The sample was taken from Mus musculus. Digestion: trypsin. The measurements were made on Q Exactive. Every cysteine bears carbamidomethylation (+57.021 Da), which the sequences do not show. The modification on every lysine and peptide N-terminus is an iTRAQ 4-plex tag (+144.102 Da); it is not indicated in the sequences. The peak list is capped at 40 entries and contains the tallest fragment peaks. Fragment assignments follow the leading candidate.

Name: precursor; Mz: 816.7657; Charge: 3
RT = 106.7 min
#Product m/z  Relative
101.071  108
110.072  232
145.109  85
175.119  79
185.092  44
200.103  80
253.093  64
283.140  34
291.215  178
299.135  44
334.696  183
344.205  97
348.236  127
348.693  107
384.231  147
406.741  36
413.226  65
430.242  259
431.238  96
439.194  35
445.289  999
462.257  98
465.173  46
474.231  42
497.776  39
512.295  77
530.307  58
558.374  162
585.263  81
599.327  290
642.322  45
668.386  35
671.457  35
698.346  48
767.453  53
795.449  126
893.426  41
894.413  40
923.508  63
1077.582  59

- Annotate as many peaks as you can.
  - y3, 445.29
- b5-H3PO4, 599.33
- y1, 291.22
- y4, 558.37
- y2, 348.24
- b7-H3PO4, 795.45
- imm. Q, 101.07
- b2, 344.21
- b3, 431.24
- whole tag, 145.11
- int QA, 200.10
- b4-H2O, 512.30
- b3-H2O, 413.23
- b8-H3PO4, 923.51
- b4, 530.31
- int PSGG, 299.14
- int PS, 185.09
- b7, 893.43
- y5, 671.46

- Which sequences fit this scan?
  AQSVS[+79.9663]PVQATPSGGSAQLLPGK
Est. probability: 99%

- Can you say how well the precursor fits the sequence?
  By calculation the m/z is 816.7628, which means an error of +3.6 ppm.